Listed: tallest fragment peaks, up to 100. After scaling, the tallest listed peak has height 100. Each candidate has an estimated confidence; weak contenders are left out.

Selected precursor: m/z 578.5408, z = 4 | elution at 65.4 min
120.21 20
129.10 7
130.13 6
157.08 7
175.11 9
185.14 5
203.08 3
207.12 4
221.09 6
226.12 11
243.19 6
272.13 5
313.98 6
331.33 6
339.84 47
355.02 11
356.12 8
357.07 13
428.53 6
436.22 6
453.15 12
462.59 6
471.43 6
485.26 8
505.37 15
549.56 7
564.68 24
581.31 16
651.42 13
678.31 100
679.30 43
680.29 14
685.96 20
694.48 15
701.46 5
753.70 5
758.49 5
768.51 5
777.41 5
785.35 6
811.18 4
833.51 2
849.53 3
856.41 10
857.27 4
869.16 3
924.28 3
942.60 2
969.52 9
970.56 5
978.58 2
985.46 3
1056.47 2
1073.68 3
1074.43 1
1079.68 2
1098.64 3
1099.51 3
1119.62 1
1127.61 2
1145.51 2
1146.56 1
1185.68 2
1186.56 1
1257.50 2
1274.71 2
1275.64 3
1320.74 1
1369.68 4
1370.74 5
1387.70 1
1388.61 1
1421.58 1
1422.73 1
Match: REKEIEAIESDSFVPQMFR
Assignment confidence: 0.99
Mods: none
Formula: C101H159N27O33S
Precursor error: +1.2 ppm
Backbone bonds with an ion: 12 of 18
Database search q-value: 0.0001
Precursor neutral mass: 2310.134 Da
Residues whose order the peaks leave open: R1-E4, I5-E6, D11-S12, M17-F18
Fragment ions: 120.21 immonium F; 129.10 a1; 157.08 y1-H2O; 175.11 y1; 272.13 b4 2+; 339.84 y5 2+; 436.22 y3-NH3; 453.15 y3; 485.26 b8 2+; 581.31 y4; 678.31 y5; 679.30 y5 M+1; 694.48 b12 2+; 777.41 y6; 785.35 b6; 856.41 b7; 857.27 b7 M+1; 969.52 b8; 970.56 b8 M+1; 1098.64 b9; 1099.51 b9 M+1; 1185.68 b10; 1186.56 b10 M+1; 1369.68 b12-H2O; 1387.70 b12

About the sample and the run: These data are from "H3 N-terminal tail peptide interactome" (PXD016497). The sample was sourced from Xenopus laevis. Proteins were digested with trypsin. MS/MS on Orbitrap Fusion, fragmentation by HCD. Fragment masses are of low resolution, good to about 0.5 m/z.